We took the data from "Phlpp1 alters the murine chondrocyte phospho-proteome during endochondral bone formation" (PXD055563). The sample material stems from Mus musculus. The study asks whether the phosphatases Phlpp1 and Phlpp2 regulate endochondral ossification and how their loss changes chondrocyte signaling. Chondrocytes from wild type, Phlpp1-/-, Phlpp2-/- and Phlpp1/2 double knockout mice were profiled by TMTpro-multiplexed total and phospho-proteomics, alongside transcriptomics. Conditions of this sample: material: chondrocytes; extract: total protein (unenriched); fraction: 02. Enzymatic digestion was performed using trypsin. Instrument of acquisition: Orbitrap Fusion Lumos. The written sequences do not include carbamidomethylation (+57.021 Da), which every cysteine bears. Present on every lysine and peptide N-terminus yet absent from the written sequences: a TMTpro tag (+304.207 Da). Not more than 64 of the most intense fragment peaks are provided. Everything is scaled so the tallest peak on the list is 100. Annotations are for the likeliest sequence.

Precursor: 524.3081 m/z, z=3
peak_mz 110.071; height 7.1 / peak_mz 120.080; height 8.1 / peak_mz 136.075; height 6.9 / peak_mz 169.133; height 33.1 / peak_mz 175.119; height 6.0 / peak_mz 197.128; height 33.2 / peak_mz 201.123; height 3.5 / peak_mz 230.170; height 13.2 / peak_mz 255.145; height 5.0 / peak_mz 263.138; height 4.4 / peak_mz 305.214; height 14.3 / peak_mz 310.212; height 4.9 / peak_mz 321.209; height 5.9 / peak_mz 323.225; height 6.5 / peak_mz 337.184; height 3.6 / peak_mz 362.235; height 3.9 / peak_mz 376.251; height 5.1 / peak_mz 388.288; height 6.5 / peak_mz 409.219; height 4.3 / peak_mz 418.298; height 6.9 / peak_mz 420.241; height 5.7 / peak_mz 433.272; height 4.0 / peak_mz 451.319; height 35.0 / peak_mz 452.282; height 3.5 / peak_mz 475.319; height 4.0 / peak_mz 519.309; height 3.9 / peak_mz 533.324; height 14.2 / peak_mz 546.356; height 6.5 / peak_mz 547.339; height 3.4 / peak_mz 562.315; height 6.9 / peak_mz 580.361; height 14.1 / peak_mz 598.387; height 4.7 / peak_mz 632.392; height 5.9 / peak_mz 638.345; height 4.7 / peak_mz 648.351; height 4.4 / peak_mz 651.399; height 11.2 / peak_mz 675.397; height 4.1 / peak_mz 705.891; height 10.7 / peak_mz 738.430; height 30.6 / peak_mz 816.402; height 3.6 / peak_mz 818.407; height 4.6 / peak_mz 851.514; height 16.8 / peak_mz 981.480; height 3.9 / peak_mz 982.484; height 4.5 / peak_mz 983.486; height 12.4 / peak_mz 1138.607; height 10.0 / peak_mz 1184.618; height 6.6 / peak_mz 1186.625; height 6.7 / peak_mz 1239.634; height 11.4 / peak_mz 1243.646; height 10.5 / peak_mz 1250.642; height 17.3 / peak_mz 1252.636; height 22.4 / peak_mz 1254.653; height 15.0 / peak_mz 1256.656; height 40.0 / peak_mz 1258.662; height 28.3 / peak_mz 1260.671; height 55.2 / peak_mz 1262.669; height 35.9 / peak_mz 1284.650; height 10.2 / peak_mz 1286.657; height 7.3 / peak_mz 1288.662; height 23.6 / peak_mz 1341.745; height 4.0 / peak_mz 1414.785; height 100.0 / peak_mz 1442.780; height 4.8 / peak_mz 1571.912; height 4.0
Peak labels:
451.319,y1 +K
598.387,y2 +F
362.235,b1 +G
475.319,b2 +I
546.356,b3 +A
120.080,immonium F
136.075,immonium Y
305.214,tag ion
Leading candidate: GIAYIEFK + a sodium ion in place of a proton (+21.982 Da) (site open) - weak, 40%
Observed mass: 1569.902 Da